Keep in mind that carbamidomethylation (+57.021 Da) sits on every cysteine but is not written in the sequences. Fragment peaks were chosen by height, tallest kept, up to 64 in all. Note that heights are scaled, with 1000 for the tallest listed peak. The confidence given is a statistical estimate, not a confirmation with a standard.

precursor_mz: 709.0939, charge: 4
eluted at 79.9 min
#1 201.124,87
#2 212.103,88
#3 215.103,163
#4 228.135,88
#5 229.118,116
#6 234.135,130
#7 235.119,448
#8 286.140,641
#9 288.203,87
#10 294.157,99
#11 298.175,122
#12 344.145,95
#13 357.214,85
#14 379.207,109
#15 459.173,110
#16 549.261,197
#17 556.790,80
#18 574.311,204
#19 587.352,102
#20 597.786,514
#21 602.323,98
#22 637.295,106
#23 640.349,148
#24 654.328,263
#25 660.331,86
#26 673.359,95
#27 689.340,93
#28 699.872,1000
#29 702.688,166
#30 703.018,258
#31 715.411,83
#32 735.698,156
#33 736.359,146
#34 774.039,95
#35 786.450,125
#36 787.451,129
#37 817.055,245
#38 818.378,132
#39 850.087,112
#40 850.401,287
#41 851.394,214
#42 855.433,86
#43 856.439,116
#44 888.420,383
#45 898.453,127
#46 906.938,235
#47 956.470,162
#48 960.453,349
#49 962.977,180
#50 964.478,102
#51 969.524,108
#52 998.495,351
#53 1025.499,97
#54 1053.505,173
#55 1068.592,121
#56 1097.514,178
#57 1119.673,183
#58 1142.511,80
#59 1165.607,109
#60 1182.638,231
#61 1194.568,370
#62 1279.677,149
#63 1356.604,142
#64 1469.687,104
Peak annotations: 201.124 LD-CO internal; 215.103 DV internal; 228.135 IN internal; 229.118 LD internal; 235.119 PH internal; 286.140 b3; 294.157 VGH internal; 344.145 DVE internal; 459.173 DVED internal; 549.261 y9 2+; 574.311 y4; 597.786 y10 2+; 654.328 y11 2+; 689.340 y5; 735.698 y19 3+; 774.039 y20 3+; 817.055 y21 3+; 818.378 y6; 850.087 y22 3+; 850.401 y14 2+; 888.420 y23 3+; 906.938 y15 2+; 956.470 y16 2+; 960.453 y8; 1053.505 y18 2+; 1097.514 y9; 1194.568 y10
Matches:
  GLDVEDVGHVINYDLPHAAEDYVHR (very high, 99%)
PTMs: none
Calculated monoisotopic mass: 2832.3467 Da
Precursor error: -0.1 ppm
Intensity explained: 51%
Protein: ATP-dependent RNA helicase (rhlE, Q1D9Z4)
Position in protein: 302-326
Organism: Myxococcus xanthus
Neutral mass: 2832.346 Da
Order taken from the database: G1-L2, G8-H9, N12-D14, Y22-R25

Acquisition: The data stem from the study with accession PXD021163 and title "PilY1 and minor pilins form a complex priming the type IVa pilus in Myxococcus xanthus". Taxonomy: Myxococcus xanthus DK 1622. Experimental condition: strain: DK1622 derivative. Digested with trypsin. Instrument used: Q Exactive.